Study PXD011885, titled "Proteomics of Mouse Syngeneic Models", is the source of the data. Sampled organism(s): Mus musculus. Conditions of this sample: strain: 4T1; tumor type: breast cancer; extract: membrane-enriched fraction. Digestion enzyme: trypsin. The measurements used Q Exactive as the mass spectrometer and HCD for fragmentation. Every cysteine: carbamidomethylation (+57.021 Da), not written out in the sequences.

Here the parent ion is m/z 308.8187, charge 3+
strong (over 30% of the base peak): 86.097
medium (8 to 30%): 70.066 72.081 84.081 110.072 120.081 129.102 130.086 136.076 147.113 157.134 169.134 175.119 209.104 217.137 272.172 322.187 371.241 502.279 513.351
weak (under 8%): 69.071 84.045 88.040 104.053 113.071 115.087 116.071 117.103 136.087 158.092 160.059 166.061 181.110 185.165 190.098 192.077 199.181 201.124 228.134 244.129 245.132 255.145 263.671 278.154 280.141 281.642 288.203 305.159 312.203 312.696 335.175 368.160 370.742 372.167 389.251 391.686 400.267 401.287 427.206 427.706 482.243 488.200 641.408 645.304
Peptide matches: {"AAHYFGMK": "secure"}
Formula: C43H61N11O10S; Theoretical neutral mass: 923.4324 Da; Error: +2.1 ppm; Intensity explained: 30%; Cleavages seen: 7 of 7; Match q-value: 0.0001; Order not fixed by the main ion series: none
Fragment annotation:
ion	m/z
immonium K-NH3	84.081
immonium M	104.053
immonium H	110.072
a2	115.087
immonium F	120.081
y1-H2O	129.102
y1-NH3	130.086
immonium Y	136.076
y1	147.113
y2	278.154
b3	280.141
y3	335.175
int YFG	368.160
int AHY	372.167
y6(2+)	391.686
y7(2+)	427.206
y7(2+)+i	427.706
y4	482.243
y5	645.304